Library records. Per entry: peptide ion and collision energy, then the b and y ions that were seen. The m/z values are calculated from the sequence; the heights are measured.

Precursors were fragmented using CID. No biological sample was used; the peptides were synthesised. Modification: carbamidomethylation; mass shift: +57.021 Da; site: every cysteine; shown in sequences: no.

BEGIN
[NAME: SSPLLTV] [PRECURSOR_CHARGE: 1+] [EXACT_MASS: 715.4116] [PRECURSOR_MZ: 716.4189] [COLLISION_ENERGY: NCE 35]
332.218/2 = y3
385.208/13 = b4
498.292/82 = b5
542.355/100 = y5
599.340/65 = b6
END

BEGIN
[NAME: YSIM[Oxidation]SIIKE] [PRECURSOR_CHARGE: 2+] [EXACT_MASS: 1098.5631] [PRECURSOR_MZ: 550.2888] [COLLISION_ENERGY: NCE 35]
251.103/23 = b2
251.665/2 = y4++
276.155/100 = y2
295.181/2 = y5++
364.187/4 = b3
389.239/38 = y3
425.241/47 = y7++
468.757/5 = y8++
476.762/19 = b8++
502.324/12 = y4
511.222/28 = b4
589.356/45 = y5
598.254/3 = b5
711.338/23 = b6
736.391/53 = y6
824.422/80 = b7
849.475/63 = y7
936.507/28 = y8
952.517/29 = b8
END

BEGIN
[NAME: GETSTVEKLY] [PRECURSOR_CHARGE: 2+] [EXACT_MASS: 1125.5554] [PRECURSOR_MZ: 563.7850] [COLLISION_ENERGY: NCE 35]
182.081/29 = y1
187.071/4 = b2
288.119/8 = b3
295.165/17 = y2
375.151/2 = b4
416.706/6 = b8++
423.260/21 = y3
470.753/21 = y8++
473.248/27 = b9++
476.199/6 = b5
535.274/2 = y9++
552.303/27 = y4
575.267/8 = b6
651.371/27 = y5
704.310/9 = b7
752.419/15 = y6
832.405/23 = b8
839.451/13 = y7
940.499/10 = y8
945.489/100 = b9
END

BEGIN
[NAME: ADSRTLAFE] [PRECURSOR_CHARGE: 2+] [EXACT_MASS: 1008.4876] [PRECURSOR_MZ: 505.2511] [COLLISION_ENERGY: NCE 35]
148.060/8 = y1
187.071/3 = b2
215.606/1 = b4++
295.129/80 = y2
358.190/2 = b7++
366.166/16 = y3
412.219/2 = y7++
430.204/6 = b4
431.725/39 = b8++
469.733/3 = y8++
479.250/5 = y4
531.252/3 = b5
580.298/3 = y5
644.336/45 = b6
715.373/100 = b7
736.399/1 = y6
823.431/9 = y7
862.442/85 = b8
END

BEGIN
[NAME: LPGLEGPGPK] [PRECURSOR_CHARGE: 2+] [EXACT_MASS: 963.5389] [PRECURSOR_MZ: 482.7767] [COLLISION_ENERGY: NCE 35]
211.144/2 = b2
268.166/2 = b3
381.250/2 = b4
426.235/100 = y9++
455.261/5 = y5
510.292/2 = b5
584.304/8 = y6
697.388/2 = y7
754.409/18 = y8
851.462/5 = y9
END

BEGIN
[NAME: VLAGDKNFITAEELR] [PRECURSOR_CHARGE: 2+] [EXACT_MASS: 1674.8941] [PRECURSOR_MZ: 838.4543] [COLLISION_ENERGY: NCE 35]
284.197/2 = b3
288.203/16 = y2
341.218/2 = b4
417.246/9 = y3
456.245/9 = b5
489.766/1 = y8++
546.288/10 = y4
584.340/7 = b6
610.835/18 = y10++
617.325/22 = y5
630.335/1 = b12++
668.349/5 = y11++
696.859/21 = y12++
698.383/12 = b7
718.373/65 = y6
732.378/91 = y13++
788.920/30 = y14++
831.457/35 = y7
845.452/2 = b8
958.536/14 = b9
978.525/58 = y8
1059.583/6 = b10
1092.568/100 = y9
1130.620/3 = b11
1220.663/30 = y10
1259.663/7 = b12
1335.690/8 = y11
1388.706/12 = b13
1392.712/14 = y12
1463.749/17 = y13
1501.790/5 = b14
END

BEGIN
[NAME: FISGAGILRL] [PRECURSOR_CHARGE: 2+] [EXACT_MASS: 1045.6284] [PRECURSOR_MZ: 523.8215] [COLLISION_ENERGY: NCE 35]
261.160/28 = b2
288.203/7 = y2
348.192/6 = b3
393.745/11 = y8++
401.287/16 = y3
405.213/1 = b4
450.287/1 = y9++
458.274/39 = b9++
476.250/13 = b5
514.371/32 = y4
533.272/1 = b6
571.393/28 = y5
642.430/4 = y6
646.356/6 = b7
699.451/10 = y7
759.440/4 = b8
786.483/100 = y8
915.541/2 = b9
END

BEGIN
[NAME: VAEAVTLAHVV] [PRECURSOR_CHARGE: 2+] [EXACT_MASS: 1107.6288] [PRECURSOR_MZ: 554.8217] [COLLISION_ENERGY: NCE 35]
171.113/6 = b2
217.155/12 = y2
300.155/9 = b3
354.214/26 = y3
371.193/29 = b4
425.251/62 = y4
446.748/41 = b9++
470.261/71 = b5
496.282/76 = b10++
505.287/21 = y10++
538.335/47 = y5
571.309/12 = b6
639.382/100 = y6
684.393/26 = b7
738.451/44 = y7
755.430/21 = b8
809.488/24 = y8
892.489/47 = b9
938.531/26 = y9
991.557/21 = b10
1009.568/3 = y10
END

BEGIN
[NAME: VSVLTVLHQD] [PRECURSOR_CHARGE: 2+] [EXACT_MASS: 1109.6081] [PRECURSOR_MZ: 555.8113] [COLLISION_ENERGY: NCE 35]
187.108/6 = b2
262.103/11 = y2
286.176/10 = b3
399.260/60 = b4
413.227/3 = y7++
425.263/3 = b8++
462.761/19 = y8++
489.293/41 = b9++
500.308/14 = b5
506.277/6 = y9++
512.246/100 = y4
599.376/22 = b6
611.315/39 = y5
712.362/96 = y6
825.446/48 = y7
849.519/34 = b8
924.515/27 = y8
977.578/6 = b9
1011.547/5 = y9
END